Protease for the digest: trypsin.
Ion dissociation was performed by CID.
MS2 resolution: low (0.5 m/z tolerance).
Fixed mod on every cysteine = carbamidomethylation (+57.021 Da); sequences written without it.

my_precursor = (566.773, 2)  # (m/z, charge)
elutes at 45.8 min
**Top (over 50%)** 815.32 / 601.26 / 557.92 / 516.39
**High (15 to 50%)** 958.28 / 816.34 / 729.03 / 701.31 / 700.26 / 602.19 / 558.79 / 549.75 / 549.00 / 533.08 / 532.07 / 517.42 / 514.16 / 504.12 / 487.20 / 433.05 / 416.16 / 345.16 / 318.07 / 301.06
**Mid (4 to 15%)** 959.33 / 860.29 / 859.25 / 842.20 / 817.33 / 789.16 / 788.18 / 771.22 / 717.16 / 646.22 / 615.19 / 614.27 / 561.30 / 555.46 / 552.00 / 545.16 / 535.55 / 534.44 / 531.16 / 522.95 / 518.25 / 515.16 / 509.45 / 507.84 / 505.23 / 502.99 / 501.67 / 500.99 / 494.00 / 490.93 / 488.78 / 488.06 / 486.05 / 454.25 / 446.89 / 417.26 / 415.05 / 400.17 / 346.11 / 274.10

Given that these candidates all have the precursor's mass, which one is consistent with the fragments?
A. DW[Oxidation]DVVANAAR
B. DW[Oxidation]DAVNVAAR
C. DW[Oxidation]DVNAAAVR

Answer: C
Looking at matched b and y ions, we get 10 for A, 10 for B and 17 for C.

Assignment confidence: 90%
Ions assigned: 274.10 is y(2), 318.07 is b(2), 345.16 is y(3), 415.05 is b(3)-H2O, 416.16 is y(4), 433.05 is b(3), 487.20 is y(5), 504.12 is a(4), 509.45 is y(9)²⁺, 514.16 is b(4)-H2O, 515.16 is b(4)-H2O M+1, 532.07 is b(4), 533.08 is b(4) M+1, 557.92 is precursor-H2O²⁺, 601.26 is y(6), 602.19 is y(6) M+1, 646.22 is b(5), 700.26 is y(7), 717.16 is b(6), 771.22 is b(7)-NH3, 788.18 is b(7), 789.16 is b(7) M+1, 815.32 is y(8), 816.34 is y(8) M+1, 842.20 is b(8)-NH3, 859.25 is b(8), 958.28 is b(9), 959.33 is b(9) M+1